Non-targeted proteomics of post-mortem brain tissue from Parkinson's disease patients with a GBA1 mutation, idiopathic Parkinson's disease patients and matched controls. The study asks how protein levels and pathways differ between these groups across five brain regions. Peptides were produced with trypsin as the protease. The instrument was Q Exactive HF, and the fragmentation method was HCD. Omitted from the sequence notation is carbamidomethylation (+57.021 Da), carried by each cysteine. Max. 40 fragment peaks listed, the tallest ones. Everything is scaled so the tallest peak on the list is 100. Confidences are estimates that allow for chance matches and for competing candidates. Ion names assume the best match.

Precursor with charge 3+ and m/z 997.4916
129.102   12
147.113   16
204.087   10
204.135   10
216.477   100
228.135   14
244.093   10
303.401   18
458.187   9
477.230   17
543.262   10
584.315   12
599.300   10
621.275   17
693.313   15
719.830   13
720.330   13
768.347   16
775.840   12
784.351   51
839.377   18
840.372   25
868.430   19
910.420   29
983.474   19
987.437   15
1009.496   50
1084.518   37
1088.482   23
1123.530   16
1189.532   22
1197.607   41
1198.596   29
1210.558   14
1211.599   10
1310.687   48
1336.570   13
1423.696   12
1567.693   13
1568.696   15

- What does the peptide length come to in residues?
  27 residues.

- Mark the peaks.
  147.113 = y1 +K, 584.315 = y5, 868.430 = y7 +FH, 983.474 = y8 +D, 1084.518 = y9 +T, 1197.607 = y10 +I, 599.300 = y10(2+), 1310.687 = y11 +I, 621.275 = b6, 768.347 = b7 +F, 839.377 = b8 +A, 910.420 = b9 +A, 1009.496 = b10 +V, 1123.530 = b11 +N, 1210.558 = b12 +S, 719.830 = b14(2+) +NN, 1567.693 = b15 +E, 784.351 = b15(2+), 129.102 = y1-18, 775.840 = b15-17(2+), 244.093 = int. NE, 720.330 = b14(2+) M+1, 1568.696 = b15 M+1

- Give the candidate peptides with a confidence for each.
    [Gln->pyro-Glu]-QFAGPHFAAVNSNNEIIITDFHNHSVK	99%

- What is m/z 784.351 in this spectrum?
  Ion b15(2+) is the peak at m/z 784.351: the first 15 residues (QFAGPHFAAVNSNNE), charge 2+.